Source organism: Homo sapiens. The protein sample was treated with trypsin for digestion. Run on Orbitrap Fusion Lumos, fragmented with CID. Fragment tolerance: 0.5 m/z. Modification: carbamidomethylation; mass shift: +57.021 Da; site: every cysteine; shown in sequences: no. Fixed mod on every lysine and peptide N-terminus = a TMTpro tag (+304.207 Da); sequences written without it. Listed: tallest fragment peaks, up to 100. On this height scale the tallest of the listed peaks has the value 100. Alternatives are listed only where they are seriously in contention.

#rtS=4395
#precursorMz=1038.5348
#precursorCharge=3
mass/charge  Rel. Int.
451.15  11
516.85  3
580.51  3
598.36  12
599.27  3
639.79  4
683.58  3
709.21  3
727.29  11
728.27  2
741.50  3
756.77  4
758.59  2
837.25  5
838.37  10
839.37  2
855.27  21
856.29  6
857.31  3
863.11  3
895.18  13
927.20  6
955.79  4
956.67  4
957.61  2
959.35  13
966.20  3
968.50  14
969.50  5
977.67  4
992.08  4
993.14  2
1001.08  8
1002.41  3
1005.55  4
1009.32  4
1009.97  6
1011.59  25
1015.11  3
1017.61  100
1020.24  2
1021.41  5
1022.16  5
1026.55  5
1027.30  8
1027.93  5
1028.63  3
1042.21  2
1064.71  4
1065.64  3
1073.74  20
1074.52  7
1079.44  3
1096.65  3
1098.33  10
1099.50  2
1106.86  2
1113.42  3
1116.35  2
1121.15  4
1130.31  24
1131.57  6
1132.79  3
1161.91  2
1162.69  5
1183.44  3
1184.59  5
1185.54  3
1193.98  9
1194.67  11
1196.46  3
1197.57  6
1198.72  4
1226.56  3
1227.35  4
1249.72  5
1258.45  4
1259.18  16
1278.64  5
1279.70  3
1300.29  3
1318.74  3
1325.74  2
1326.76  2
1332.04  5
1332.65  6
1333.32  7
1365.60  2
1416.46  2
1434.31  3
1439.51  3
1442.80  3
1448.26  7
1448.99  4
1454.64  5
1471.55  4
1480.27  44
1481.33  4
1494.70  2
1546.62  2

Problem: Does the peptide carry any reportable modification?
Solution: Yep: oxidation on M12.

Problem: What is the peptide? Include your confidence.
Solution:
* RAGGANSNVFSM[Oxidation]FEQTQIQEFK (prob. 0.99)

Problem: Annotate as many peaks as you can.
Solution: 451.15 -> y1, 598.36 -> y2, 727.29 -> y3, 855.27 -> y4, 968.50 -> y5, 1197.57 -> y7, 1454.64 -> y9, 1098.33 -> y15^2, 1131.57 -> b9, 1278.64 -> b10, 1365.60 -> b11, 756.77 -> b12^2, 895.18 -> b14^2, 959.35 -> b15^2, 1073.74 -> b17^2, 1130.31 -> b18^2, 1193.98 -> b19^2, 1332.04 -> b21^2, 838.37 -> y4-NH3, 728.27 -> y3 M+1, 839.37 -> y4-NH3 M+1, 856.29 -> y4 M+1, 969.50 -> y5 M+1, 1198.72 -> y7 M+1, 1279.70 -> b10 M+1

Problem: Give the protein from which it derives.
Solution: Myosin regulatory light chain 2, ventricular/cardiac muscle isoform (MYL2, P10916), residues 9 to 30.

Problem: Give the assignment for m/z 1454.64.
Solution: What appears at m/z 1454.64 is y9, namely the last 9 residues (EQTQIQEFK), charge 1+.